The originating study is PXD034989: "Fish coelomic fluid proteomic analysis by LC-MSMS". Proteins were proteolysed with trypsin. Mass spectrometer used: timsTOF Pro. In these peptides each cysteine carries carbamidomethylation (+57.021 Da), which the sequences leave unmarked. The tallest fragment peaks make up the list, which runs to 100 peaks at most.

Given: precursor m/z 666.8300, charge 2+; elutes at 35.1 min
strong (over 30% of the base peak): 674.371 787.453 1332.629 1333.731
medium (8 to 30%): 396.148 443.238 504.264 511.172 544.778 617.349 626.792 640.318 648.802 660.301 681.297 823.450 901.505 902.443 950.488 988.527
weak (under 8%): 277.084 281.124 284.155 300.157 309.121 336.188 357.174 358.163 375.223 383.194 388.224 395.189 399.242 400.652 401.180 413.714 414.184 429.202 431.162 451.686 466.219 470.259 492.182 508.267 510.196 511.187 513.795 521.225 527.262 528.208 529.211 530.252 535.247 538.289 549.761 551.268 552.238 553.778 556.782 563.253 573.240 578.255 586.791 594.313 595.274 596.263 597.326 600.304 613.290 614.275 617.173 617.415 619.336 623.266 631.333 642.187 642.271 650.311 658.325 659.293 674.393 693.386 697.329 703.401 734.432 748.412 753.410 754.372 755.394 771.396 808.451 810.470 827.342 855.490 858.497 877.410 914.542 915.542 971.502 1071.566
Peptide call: EGGTSNIGLEEVK - 0.90
Elemental formula: C55H93N15O23
Precursor mass error: -8.6 ppm
Intensity explained: 32%
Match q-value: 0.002
Precursor neutral mass: 1331.645 Da
What each peak is: 300.16 = internal GLE; 358.16 = internal EEV; 375.22 = y3+; 504.26 = y4+; 528.21 = b6-H2O+; 617.35 = y5+; 642.27 = b7-NH3+; 658.33 = precursor-NH3++; 659.29 = b7+; 674.37 = y6+; 787.45 = y7+; 901.51 = y8+; 971.50 = y9-NH3+; 988.53 = y9+; 1071.57 = y10-H2O+